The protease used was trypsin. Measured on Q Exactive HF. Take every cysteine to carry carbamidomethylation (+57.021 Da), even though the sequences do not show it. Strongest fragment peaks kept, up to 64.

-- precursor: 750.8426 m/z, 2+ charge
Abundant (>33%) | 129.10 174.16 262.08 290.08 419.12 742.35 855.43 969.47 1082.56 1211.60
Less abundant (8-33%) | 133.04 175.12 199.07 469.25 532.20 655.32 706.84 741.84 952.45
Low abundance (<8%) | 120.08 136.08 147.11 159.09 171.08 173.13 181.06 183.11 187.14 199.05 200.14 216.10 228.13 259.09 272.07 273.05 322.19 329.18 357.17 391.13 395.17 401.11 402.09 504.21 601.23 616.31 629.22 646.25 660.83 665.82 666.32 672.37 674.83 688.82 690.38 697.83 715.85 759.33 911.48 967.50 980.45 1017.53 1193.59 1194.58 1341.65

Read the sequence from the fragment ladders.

With m/z 750.8426 and charge 2+, the precursor has a neutral mass of 1499.671 Da.

y ladder, read from the C-terminal end, beginning with water plus a proton (19.018):
y1 175.12: +156.10 = R
y2 322.19: +147.07 = F
y3 469.25: +147.06 = F
y 655.32: +186.07 = perhaps W, or A + D, or E + G (order unknown)
y 742.35: +87.03 = S
y 855.43: +113.08 = L/I
y 969.47: +114.04 = N
y 1082.56: +113.09 = L/I
y 1211.60: +129.04 = E
Last y ion to whole peptide (MH+): 289.08 = perhaps C(+57.02) + E (order unknown)

b-ion series, N-terminus onward, starting at 1.007 (a proton):
b2 290.08: +289.07 = perhaps C(+57.02) + E (order unknown)
b3 419.12: +129.04 = E
b4 532.20: +113.08 = L/I
b5 646.25: +114.05 = N
b6 759.33: +113.08 = L/I

Combined: <gap 289.07>ELNLS<gap 186.07>FFR. These steps give only the mass of each gap. Mass does not tell L from I, so L stands for either.

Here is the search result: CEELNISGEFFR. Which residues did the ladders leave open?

C[Carbamidomethyl]E accounts for the 289.07 gap (calc. 289.073).
GE accounts for the 186.07 gap (calc. 186.064).
The whole peptide comes to 1499.671 Da, against 1499.671 measured.

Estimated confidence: high
Assignments:
ion	m/z
immonium F	120.08
a1	133.04
y1	175.12
internal LN-28	200.14
internal LN	228.13
internal EE	259.09
a2	262.08
b2-18	272.07
b2	290.08
y2	322.19
internal ELN	357.17
a3	391.13
b3-18	401.11
b3	419.12
y3	469.25
a4	504.21
b4	532.20
b5-17	629.22
b5	646.25
y5	655.32
p-18^2	741.84
y6	742.35
b6	759.33
y7	855.43
y8-17	952.45
y8	969.47
y9	1082.56
y10-18	1193.59
y10-17	1194.58
y10	1211.60